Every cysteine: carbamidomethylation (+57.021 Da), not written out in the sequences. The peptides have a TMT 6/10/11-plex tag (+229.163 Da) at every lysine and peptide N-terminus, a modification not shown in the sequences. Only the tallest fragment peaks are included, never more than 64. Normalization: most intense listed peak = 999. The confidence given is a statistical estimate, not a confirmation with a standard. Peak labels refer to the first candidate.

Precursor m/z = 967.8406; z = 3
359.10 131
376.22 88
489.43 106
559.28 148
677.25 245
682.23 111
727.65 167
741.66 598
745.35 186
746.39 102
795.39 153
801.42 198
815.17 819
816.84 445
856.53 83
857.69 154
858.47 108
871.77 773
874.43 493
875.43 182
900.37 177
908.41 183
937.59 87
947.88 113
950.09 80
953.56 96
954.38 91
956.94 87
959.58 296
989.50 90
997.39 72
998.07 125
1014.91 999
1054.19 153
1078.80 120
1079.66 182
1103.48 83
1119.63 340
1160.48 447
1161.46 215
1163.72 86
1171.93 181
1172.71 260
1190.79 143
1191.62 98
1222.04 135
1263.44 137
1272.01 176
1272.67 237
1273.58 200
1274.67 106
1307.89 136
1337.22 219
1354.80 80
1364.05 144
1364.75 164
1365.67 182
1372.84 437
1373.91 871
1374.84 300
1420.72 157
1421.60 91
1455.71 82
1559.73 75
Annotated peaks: 559.28: y5 | 745.35: y7 | 874.43: y8 | 989.50: y9 | 1103.48: y10 | 1160.48: y11 | 1420.72: y13 | 997.39: y16(2+) | 1054.19: y17(2+) | 1190.79: y19(2+) | 682.23: b3 | 795.39: b4 | 908.41: b5 | 741.66: b8(2+) | 815.17: b9(2+) | 871.77: b10(2+) | 956.94: b12(2+) | 1014.91: b13(2+) | 1171.93: b16(2+) | 1222.04: b17(2+) | 1307.89: b19(2+) | 1364.05: b20(2+) | 359.10: y3 or b1 | 1272.01: y20(2+) or b18(2+) | 746.39: y7 M+1 | 875.43: y8 M+1 | 1161.46: y11 M+1 | 1421.60: y13 M+1
First choice: EYCILSKEFIGNDEGEVTAIR (confident, 99%)
Chemical formula: C122[13C]8H207N29[15N]2O41S | Calculated mass: 2900.4996 Da | Precursor mass error: +0.1 ppm | Explained intensity: 51% | Protein's organism: Saccharomyces cerevisiae

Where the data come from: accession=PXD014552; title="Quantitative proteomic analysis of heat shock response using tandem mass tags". Source species: Saccharomyces cerevisiae. Sample conditions: run type: fraction series; method: TMT 2-plex, multinotch SPS-MS3, Orbitrap Fusion; fraction: super-fraction 3. Expect fragment mass errors of up to 0.5 m/z.